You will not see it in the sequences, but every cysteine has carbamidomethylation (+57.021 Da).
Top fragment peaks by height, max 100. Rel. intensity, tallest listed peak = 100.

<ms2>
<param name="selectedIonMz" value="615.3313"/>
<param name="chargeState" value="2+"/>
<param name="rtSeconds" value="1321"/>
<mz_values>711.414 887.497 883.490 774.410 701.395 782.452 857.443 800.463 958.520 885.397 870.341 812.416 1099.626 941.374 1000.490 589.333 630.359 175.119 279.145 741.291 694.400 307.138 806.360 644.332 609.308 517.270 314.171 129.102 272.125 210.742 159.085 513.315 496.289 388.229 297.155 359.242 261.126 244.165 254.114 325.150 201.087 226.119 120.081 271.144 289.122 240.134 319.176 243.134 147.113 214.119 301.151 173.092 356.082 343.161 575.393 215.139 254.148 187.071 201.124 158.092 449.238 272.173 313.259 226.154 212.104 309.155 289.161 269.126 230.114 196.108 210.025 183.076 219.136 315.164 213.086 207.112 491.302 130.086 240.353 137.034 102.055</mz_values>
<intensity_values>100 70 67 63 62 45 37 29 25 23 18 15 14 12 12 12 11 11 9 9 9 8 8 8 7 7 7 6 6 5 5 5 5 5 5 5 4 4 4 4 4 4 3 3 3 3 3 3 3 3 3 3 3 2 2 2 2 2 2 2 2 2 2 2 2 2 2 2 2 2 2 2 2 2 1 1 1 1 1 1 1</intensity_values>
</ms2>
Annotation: [(175.119, "y1 +R"), (388.229, "y4 +AAA"), (517.270, "y5 +E"), (630.359, "y6 +L"), (701.395, "y7 +A"), (800.463, "y8 +V"), (887.497, "y9 +S"), (958.520, "y10 +A"), (201.087, "b2 +EA"), (272.125, "b3 +A"), (343.161, "b4 +A"), (158.092, "y1-NH3"), (782.452, "y8-H2O"), (183.076, "b2-H2O"), (254.114, "b3-H2O"), (325.150, "b4-H2O"), (102.055, "a1"), (173.092, "a2"), (315.164, "a4"), (212.104, "internal AAS-H2O"), (214.119, "internal AAA"), (230.114, "internal AAS"), (301.151, "internal AAAS"), (314.171, "internal ALE")]
Assignment: EAAASVALEAAAR, 90%
Modifications: none; Monoisotopic mass: 1228.6412 Da; Share of listed intensity explained: 36%; Cleavages seen: 9 of 12; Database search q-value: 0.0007; Protein: Uncharacterized protein (CHLRE_01g012350v5, A0A2K3E5I9); Observed mass: 1228.648 Da; Order not shown by the fragments: E1-A2

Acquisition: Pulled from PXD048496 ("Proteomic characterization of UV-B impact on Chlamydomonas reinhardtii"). The sample originates from Chlamydomonas reinhardtii. Conditions of this sample: material: cells, membrane-enriched pellet; treatment: UV-B; time: 16 h; medium: High Salt Medium. Protein cleavage by trypsin. MS instrument: Q Exactive HF.